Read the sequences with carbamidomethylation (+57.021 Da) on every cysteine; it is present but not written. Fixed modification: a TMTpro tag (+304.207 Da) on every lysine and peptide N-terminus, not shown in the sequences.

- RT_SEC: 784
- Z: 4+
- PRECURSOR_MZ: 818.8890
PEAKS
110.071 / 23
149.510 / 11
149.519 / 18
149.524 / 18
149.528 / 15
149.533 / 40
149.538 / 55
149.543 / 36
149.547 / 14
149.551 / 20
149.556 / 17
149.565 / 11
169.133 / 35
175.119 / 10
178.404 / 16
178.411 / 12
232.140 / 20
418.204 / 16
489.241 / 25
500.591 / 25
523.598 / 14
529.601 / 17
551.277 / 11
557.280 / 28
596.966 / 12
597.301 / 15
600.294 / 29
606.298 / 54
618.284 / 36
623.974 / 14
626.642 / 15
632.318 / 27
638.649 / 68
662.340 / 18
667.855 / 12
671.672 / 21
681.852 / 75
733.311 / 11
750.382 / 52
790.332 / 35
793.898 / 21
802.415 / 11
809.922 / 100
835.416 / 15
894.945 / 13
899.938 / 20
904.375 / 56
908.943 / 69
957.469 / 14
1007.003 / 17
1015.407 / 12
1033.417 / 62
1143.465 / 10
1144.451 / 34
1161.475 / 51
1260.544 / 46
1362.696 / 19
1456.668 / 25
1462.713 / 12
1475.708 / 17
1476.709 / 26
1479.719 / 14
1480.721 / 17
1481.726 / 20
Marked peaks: 175.12 y1+ +R, 232.14 y2+ +G, 418.20 y4+ +GE, 489.24 y5+ +A, 618.28 y6+ +E, 733.31 y7+ +D, 790.33 y8+ +G, 904.38 y9+ +N, 1033.42 y10+ +E, 1161.48 y11+ +Q, 1260.54 y12+ +V, 1456.67 y14+ +PV, 632.32 b8++, 1362.70 b9+ +V, 681.85 b9++, 750.38 b10++ +H, 500.59 b10+++, 793.90 b11++ +S, 529.60 b11+++, 908.94 b13++ +TE, 606.30 b13+++, 957.47 b14++ +P, 638.65 b14+++, 1007.00 b15++ +V, 671.67 b15+++, 1015.41 y10-H2O+, 1143.47 y11-H2O+, 1144.45 y11-NH3+, 835.42 b12-H2O++, 899.94 b13-H2O++, 110.07 H immonium
Candidate sequences:
- FPDREENAVHSTEPVVQENGDEAGEGR (confidence 99%)
Mods: only the fixed ones; Formula: C130[13C]7H211N39[15N]2O52; Monoisotopic mass: 3271.5302 Da; Precursor mass error: -1.0 ppm; Matched intensity: 58%; Bond coverage: 17 of 26; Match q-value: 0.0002; Precursor neutral mass: 3271.527 Da; Order not fixed by the main ion series: F1-A8, T12-E13, G24-E25

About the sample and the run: The sample was taken from Homo sapiens. Digest: trypsin. Fragmentation by HCD; spectra measured on Orbitrap Fusion Lumos.